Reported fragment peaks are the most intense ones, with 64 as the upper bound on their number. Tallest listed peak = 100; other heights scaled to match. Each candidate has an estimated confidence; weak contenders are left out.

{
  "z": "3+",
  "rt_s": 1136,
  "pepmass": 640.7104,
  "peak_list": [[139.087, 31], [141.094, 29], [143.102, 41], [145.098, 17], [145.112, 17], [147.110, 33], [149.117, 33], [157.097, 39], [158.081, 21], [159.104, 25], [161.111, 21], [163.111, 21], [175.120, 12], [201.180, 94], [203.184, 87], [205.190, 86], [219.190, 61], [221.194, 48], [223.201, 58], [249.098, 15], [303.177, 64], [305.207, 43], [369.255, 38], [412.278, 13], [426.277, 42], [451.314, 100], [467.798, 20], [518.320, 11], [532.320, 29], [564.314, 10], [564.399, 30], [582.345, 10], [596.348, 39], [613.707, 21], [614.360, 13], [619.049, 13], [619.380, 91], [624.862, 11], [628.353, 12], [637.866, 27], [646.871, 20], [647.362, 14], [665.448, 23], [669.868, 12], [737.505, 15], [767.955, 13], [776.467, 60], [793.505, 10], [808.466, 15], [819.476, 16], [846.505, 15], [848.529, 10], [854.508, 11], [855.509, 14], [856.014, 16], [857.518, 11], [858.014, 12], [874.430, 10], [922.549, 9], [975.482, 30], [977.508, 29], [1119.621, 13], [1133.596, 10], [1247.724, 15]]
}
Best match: (+304.21)-K(+304.21)NM(+15.99)EQTIK(+304.21) (99%)
Formula: C62[13C]21H146N21[15N]3O24S; Precursor error: -9.6 ppm; Matched intensity: 25%; Bond coverage: 7 of 7; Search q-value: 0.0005; Measured neutral mass: 1919.109 Da; Order not shown by the fragments: none
Peak identities: y1 = 451.314 | parent-CH4SO³⁺ = 619.380 | y4-NH3 = 776.467 | b2²⁺ = 426.277 | b1²⁺ = 369.255 | y2 = 564.399 | y3 = 665.448 | b1 = 737.505 | y7-CH4SO = 1119.621 | b6-H2O²⁺ = 669.868 | b5²⁺ = 628.353 | y4 = 793.505 | b4²⁺ = 564.314 | y5 = 922.549

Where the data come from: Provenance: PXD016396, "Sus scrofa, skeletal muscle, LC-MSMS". Taxonomy: Sus scrofa domesticus. enzyme=trypsin. Instrument: Orbitrap Fusion; fragmentation: HCD.